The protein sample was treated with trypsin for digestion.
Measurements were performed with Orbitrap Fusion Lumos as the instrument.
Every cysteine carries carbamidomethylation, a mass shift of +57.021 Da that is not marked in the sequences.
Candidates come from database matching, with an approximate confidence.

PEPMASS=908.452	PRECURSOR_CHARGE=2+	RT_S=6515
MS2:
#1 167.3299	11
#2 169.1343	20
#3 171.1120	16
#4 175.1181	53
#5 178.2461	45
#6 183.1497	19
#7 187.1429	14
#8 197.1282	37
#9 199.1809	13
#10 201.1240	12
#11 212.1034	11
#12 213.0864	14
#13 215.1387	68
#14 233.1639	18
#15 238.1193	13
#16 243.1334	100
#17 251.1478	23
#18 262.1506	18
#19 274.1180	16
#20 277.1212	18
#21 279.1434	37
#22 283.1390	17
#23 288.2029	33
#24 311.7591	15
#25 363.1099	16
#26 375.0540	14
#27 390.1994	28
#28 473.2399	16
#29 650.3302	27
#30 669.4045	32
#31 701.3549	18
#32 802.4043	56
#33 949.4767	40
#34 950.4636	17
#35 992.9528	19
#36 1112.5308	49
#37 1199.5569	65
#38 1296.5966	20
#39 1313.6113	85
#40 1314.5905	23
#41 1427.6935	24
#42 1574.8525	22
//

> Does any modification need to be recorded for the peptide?
No reportable modification.

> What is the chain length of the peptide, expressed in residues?
It has 14 residues.

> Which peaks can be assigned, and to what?
y1 175.1181 | int SI 201.1240 | a2 215.1387 | b2 243.1334 | b3 390.1994 | y5 701.3549 | y6 802.4043 | y7 949.4767 | y8 1112.5308 | y9 1199.5569 | y10-NH3 1296.5966 | y10 1313.6113

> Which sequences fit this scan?
LEFLNSYFTYSIYR (confidence 0.99)

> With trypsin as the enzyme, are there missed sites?
The peptide contains none.

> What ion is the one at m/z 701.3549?
m/z 701.3549 corresponds to y5, i.e. the last 5 residues (YSIYR), charge 1+.

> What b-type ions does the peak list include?
b2 and b3.

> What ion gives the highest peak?
Peak m/z 243.1334 -> b2: the first 2 residues (LE), charge 1+.